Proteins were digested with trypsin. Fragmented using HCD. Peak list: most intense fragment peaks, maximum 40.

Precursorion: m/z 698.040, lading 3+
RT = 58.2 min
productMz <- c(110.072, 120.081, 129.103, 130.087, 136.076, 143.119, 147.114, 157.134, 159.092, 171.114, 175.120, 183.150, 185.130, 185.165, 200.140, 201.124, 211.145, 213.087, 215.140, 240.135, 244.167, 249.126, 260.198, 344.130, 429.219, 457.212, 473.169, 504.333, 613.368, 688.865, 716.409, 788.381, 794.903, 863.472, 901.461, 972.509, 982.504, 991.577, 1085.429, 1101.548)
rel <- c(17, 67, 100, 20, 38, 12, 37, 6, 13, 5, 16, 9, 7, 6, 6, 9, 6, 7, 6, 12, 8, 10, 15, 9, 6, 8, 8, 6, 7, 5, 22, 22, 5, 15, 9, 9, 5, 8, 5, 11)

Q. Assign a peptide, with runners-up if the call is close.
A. {"KGGTSIEDLAEKFPDMIIK": "very high"}

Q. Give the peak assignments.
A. 147.11: y1, 260.20: y2, 504.33: y4, 716.41: y6, 863.47: y7, 991.58: y8, 982.50: y18++, 788.38: b8, 901.46: b9, 972.51: b10, 1101.55: b11, 688.87: b13++, 794.90: b15++, 129.10: y1-H2O, 130.09: y1-NH3, 157.13: int(LA-CO), 185.13: int(LA), 201.12: int(SI), 213.09: int(PD), 344.13: int(PDM), 457.21: int(PDMI), 120.08: Imm-F

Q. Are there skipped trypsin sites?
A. Yes, 2; the enzyme did not cut after K1 and K12.